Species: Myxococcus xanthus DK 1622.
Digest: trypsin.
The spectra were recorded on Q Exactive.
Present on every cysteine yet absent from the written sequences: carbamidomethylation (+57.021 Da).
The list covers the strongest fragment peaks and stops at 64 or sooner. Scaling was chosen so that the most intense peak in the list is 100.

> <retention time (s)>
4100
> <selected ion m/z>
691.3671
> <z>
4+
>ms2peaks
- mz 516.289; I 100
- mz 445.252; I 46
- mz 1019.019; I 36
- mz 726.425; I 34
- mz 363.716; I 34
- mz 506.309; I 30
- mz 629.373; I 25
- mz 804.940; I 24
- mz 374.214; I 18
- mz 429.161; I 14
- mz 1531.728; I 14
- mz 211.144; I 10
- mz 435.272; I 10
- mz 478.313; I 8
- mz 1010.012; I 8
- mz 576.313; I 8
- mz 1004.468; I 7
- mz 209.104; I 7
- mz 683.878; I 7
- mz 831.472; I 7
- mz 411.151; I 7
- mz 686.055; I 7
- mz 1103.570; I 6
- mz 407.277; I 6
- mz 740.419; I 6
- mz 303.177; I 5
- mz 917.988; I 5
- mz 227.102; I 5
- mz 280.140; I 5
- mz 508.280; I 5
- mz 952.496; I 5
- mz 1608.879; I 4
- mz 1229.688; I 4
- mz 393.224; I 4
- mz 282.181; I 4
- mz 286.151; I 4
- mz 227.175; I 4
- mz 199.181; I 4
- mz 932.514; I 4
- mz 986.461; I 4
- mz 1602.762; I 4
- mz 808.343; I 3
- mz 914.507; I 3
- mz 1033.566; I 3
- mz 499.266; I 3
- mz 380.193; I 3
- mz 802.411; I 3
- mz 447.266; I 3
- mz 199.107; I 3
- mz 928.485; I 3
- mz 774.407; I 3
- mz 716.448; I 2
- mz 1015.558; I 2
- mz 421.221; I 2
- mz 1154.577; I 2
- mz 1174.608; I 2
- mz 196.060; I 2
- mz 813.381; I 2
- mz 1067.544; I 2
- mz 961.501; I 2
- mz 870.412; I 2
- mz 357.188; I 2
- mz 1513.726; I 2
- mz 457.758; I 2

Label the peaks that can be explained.
m/z 303.177: y2+
m/z 374.214: y3+
m/z 445.252: y4+
m/z 516.289: y5+
m/z 629.373: y6+
m/z 726.425: y7+
m/z 363.716: y7++
m/z 928.485: y9+
m/z 1154.577: y11+
m/z 227.175: b2+
m/z 435.272: b4+
m/z 506.309: b5+
m/z 716.448: b7+
m/z 831.472: b8+
m/z 932.514: b9+
m/z 1033.566: b10+
m/z 1229.688: b12+
m/z 683.878: b13++
m/z 740.419: b14++
m/z 1608.879: b15+
m/z 804.940: b15++
m/z 917.988: b17++
m/z 961.501: b18++
m/z 1019.019: b19++
m/z 1067.544: b20++
m/z 286.151: y2-NH3+
m/z 357.188: y3-NH3+
m/z 499.266: y5-NH3+
m/z 914.507: b9-H2O+
m/z 457.758: b9-H2O++
m/z 1015.558: b10-H2O+
m/z 508.280: b10-H2O++
m/z 952.496: b18-H2O++
m/z 1010.012: b19-H2O++
m/z 199.181: a2+
m/z 407.277: a4+
m/z 478.313: a5+
m/z 199.107: internal-TP
m/z 209.104: internal-AH
m/z 211.144: internal-PL
m/z 227.102: internal-EP
m/z 280.140: internal-AHA
m/z 282.181: internal-APL
m/z 380.193: internal-HLE
m/z 393.224: internal-LAHA
m/z 429.161: internal-PESD
m/z 576.313: internal-PVHLE

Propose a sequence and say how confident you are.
{"LLAHAPLDTTPVHLEPESDPLAAAQR": "99%"}

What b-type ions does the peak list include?
b2, b4, b5, b7, b8, b9, b10, b12, b13, b14, b15, b17, b18, b19 and b20.

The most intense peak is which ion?
The signal at m/z 516.289 is annotated y5+: the last 5 residues (AAAQR), charge 1+.